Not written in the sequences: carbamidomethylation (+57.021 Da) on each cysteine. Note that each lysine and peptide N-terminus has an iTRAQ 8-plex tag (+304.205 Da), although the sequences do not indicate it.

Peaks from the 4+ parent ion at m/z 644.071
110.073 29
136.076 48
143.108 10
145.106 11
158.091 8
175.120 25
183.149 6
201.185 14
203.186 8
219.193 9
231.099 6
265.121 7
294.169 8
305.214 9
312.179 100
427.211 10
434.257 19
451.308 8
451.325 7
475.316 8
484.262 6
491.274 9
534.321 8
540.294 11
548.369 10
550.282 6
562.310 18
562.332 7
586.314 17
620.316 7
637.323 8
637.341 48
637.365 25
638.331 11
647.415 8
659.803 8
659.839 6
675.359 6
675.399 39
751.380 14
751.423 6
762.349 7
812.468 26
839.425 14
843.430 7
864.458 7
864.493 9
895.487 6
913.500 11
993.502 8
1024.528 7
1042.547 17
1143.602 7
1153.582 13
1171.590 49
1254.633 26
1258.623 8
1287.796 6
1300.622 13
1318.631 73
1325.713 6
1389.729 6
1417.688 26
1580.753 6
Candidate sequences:
* EGAIHTEEM(+15.99)VYELNPLDHR | 99%
PTMs: oxidation on M9
Molecular formula: C104[13C]7H173N30[15N]O37S
Matched intensity: 72%
Bonds covered: 18 of 18
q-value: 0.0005
Protein match: C4a anaphylatoxin (A0ABI7YU38)
Observed mass: 2572.255 Da
Fragment assignments:
110.073 29 immonium H
136.076 48 immonium Y
143.108 10 unassigned
145.106 11 unassigned
158.091 8 y1-NH3
175.120 25 y1
183.149 6 unassigned
201.185 14 unassigned
203.186 8 unassigned
219.193 9 unassigned
231.099 6 int(TE)
265.121 7 unassigned
294.169 8 y2-H2O
305.214 9 whole tag
312.179 100 y2
427.211 10 y3
434.257 19 b1
451.308 8 unassigned
451.325 7 unassigned
475.316 8 unassigned
484.262 6 unassigned
491.274 9 b2
534.321 8 a3
540.294 11 y4
548.369 10 unassigned
550.282 6 unassigned
562.310 18 b3
562.332 7 unassigned
586.314 17 unassigned
620.316 7 y5-NH3
637.323 8 unassigned
637.341 48 y5
637.365 25 unassigned
638.331 11 unassigned
647.415 8 unassigned
659.803 8 b9^2
659.839 6 unassigned
675.359 6 unassigned
675.399 39 b4
751.380 14 y6
751.423 6 unassigned
762.349 7 unassigned
812.468 26 b5
839.425 14 unassigned
843.430 7 unassigned
864.458 7 y7
864.493 9 unassigned
895.487 6 b6-H2O
913.500 11 b6
993.502 8 y8
1024.528 7 b7-H2O
1042.547 17 b7
1143.602 7 unassigned
1153.582 13 b8-H2O
1171.590 49 b8
1254.633 26 b9-CH4SO
1258.623 8 unassigned
1287.796 6 unassigned
1300.622 13 b9-H2O
1318.631 73 b9
1325.713 6 unassigned
1389.729 6 unassigned
1417.688 26 b10
1580.753 6 b11

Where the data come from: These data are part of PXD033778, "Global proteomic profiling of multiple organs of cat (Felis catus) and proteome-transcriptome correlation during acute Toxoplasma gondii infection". Sample origin: Felis catus. Conditions of this sample: time: 7 days post-infection. Protein digestion was performed with trypsin. The instrument used was TripleTOF 5600.